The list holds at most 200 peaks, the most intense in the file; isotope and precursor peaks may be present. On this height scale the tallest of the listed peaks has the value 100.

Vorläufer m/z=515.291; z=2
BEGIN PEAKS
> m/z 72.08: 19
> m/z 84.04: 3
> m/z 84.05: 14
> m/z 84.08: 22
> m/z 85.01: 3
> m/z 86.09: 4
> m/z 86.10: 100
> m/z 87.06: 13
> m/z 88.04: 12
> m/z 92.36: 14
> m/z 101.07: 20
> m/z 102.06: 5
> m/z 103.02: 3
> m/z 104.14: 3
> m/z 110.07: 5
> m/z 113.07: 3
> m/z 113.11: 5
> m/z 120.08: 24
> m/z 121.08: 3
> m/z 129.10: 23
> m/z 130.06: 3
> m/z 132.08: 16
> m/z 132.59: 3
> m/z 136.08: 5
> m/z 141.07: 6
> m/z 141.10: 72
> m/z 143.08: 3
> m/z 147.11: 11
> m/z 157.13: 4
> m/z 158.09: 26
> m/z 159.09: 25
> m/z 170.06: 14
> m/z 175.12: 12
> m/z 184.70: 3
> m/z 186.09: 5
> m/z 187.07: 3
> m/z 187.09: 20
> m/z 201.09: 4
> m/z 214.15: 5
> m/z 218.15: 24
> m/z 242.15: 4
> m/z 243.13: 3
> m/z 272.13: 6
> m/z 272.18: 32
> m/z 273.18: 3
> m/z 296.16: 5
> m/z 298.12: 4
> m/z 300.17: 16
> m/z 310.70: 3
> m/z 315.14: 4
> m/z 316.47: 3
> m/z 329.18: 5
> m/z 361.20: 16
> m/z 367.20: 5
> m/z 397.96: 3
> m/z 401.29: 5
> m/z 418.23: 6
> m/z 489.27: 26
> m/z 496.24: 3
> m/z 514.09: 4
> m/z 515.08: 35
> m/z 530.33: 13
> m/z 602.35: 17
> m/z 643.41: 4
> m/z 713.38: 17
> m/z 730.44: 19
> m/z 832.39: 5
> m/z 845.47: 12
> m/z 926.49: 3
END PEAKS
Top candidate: LWQIAAEAK, 99%
Mods: none; Bonds covered: 6 of 8; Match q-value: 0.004; Protein: Deoxynucleoside triphosphate triphosphohydrolase SAMHD1 (LOC106591291, A0ABM3EGV4); Protein's organism: Salmo salar; Neutral mass: 1028.567 Da
Interpreted peaks: 147.11 [y1+] | 218.15 [y2+] | 418.23 [y4+] | 489.27 [y5+] | 602.35 [y6+] | 300.17 [b2+] | 129.10 [y1-H2O+] | 329.18 [y3-H2O+] | 713.38 [y7-NH3+] | 272.18 [a2+] | 272.13 [internal-AAE] | 84.05 [imm(E-H2O)] | 84.08 [imm(K-NH3)] | 86.10 [imm(L/I)] | 101.07 [imm(Q)] | 102.06 [imm(E)] | 159.09 [imm(W)] | 273.18 [a2+ M+1]

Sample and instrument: Derived from Salmo salar. Recorded for this sample: material: skin mucus; time: 7 weeks of feeding. Digestion: trypsin. Fragmentation was carried out by HCD, with Q Exactive as the instrument.